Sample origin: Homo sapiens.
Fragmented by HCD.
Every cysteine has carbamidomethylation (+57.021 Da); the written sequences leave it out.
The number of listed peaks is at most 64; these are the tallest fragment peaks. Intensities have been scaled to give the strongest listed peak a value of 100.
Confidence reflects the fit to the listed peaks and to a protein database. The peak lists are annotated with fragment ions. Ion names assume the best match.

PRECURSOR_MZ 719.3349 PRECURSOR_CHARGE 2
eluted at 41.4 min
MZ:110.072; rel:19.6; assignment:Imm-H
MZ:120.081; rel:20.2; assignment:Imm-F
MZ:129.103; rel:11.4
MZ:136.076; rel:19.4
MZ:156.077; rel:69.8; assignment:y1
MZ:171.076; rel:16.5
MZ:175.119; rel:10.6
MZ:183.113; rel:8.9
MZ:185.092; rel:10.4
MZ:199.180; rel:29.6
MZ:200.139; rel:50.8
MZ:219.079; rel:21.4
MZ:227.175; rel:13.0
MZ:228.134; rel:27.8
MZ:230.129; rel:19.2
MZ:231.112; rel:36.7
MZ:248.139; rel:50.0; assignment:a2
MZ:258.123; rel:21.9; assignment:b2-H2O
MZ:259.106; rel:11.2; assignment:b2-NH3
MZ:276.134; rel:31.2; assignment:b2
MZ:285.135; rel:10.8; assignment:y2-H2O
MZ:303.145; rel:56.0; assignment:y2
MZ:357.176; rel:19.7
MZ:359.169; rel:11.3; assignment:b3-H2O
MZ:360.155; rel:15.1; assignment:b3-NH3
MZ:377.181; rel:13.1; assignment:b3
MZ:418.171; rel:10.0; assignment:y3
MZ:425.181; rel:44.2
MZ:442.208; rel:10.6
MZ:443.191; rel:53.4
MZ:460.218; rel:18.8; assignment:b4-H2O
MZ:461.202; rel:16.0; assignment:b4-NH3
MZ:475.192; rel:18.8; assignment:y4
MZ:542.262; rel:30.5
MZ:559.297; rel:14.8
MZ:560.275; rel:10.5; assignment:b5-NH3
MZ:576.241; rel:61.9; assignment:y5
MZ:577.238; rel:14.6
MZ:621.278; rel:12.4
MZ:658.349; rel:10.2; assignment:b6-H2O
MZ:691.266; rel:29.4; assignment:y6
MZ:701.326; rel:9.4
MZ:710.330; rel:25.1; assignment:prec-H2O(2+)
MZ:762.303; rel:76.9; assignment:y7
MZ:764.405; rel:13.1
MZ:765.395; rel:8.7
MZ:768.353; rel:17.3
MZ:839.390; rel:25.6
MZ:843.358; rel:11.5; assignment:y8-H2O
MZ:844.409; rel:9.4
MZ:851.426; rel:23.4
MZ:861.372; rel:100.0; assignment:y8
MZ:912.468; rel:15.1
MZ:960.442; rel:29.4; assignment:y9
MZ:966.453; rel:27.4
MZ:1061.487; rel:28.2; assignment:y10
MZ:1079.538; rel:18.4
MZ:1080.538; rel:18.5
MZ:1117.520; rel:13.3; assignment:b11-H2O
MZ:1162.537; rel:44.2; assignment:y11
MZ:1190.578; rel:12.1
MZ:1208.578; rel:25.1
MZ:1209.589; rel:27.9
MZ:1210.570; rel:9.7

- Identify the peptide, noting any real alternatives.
  1. QFTTVVADTGDFH [almost certain]

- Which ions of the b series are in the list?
  b2 and b3.

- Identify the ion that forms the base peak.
  m/z 861.372 is identified as y8, representing the last 8 residues (VADTGDFH), charge 1+.

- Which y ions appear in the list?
  y1, y2, y3, y4, y5, y6, y7, y8, y9, y10 and y11.

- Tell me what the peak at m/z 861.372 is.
  m/z 861.372: y8, the last 8 residues (VADTGDFH), charge 1+.